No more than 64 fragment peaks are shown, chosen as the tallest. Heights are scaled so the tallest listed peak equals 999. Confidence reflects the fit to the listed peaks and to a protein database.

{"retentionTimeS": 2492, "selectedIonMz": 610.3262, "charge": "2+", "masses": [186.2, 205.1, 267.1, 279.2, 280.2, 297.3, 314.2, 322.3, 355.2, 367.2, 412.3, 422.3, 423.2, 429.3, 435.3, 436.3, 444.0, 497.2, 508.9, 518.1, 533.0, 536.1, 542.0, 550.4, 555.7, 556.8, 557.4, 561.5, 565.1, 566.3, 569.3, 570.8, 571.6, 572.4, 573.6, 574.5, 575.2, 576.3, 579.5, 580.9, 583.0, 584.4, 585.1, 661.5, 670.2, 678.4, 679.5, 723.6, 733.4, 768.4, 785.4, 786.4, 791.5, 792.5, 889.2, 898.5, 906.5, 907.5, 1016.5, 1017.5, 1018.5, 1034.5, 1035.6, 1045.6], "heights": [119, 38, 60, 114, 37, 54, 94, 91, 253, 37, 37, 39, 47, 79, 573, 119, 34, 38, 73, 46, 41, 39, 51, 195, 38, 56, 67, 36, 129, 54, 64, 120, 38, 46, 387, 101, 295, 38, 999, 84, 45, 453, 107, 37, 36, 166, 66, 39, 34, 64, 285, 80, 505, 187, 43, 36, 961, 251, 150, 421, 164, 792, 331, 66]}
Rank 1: [Carbamidomethyl]-KQDLQDLFR (70%); else K[Carbamidomethyl]QDLQDLFR (15%)
Organism: Mus musculus
Neutral mass: 1218.638 Da
Peaks accounted for (best match): 322.3 (y2), 435.3 (y3), 550.4 (y4), 678.4 (y5), 791.5 (y6), 906.5 (y7), 1034.5 (y8), 186.2 (b1), 314.2 (b2), 429.3 (b3), 785.4 (b6), 898.5 (b7), 1045.6 (b8), 1016.5 (y8-H2O), 297.3 (b2-NH3), 412.3 (b3-NH3), 768.4 (b6-NH3), 1017.5 (y8-NH3 or a8), 436.3 (y3 isotope), 679.5 (y5 isotope), 786.4 (b6 isotope), 792.5 (y6 isotope), 907.5 (y7 isotope), 1035.6 (y8 isotope)

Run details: Sample origin: Mus musculus. Conditions of this sample: material: heart ventricle lysate; treatment: no antibody (beads only). The proteins were cleaved with trypsin. MS2 spectra: CID, acquired on LTQ Orbitrap Discovery. Low-resolution MS/MS; allow 0.5 m/z on fragment masses.